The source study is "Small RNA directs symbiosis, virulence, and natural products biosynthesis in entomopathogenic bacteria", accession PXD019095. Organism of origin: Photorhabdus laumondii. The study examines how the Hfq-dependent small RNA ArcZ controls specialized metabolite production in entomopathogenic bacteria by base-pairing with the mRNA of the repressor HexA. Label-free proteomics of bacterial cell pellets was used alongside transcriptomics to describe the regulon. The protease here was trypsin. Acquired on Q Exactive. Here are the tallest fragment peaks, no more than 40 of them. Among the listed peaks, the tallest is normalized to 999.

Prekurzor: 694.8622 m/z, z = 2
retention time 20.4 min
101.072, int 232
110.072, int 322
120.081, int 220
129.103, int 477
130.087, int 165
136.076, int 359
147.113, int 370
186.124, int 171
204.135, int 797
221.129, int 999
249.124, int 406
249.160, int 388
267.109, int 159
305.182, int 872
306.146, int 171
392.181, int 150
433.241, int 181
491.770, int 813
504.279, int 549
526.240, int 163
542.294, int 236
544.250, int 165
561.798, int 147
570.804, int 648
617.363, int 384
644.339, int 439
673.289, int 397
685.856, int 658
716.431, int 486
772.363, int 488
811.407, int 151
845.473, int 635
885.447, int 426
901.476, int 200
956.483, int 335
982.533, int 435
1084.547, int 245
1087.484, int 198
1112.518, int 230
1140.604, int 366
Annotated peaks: y1 +K at 147.113, y2 +G at 204.135, y3 +T at 305.182, y4 +Q at 433.241, y5 +A at 504.279, y6 +I at 617.363, y7 +V at 716.431, y8 +E at 845.473, y9 +H at 982.533, y9²⁺ at 491.770, y10²⁺ +T at 542.294, y11 +G at 1140.604, y11²⁺ at 570.804, y12²⁺ +F at 644.339, b2 +TF at 249.124, b3 +G at 306.146, b5 +TH at 544.250, b6 +E at 673.289, b7 +V at 772.363, b8 +I at 885.447, b9 +A at 956.483, b10 +Q at 1084.547, y1-H2O at 129.103, y1-NH3 at 130.087, y2-H2O at 186.124, y11-H2O²⁺ at 561.798, b5-H2O at 526.240, a2 at 221.129, prec-H2O²⁺ at 685.856, HE internal at 267.109, Q immonium at 101.072, H immonium at 110.072, F immonium at 120.081
Sequence: TFGTHEVIAQTGK (0.99)
Modified residues: none | Elemental formula: C61H97N17O20 | Calculated mass: 1387.7096 Da | Mass error: +0.2 ppm | Share of listed intensity explained: 89% | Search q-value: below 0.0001 | Protein match: Ribosomal RNA small subunit methyltransferase C (rsmC, Q7MZN0) | Organism: Photorhabdus laumondii | Order not fixed by the main ion series: none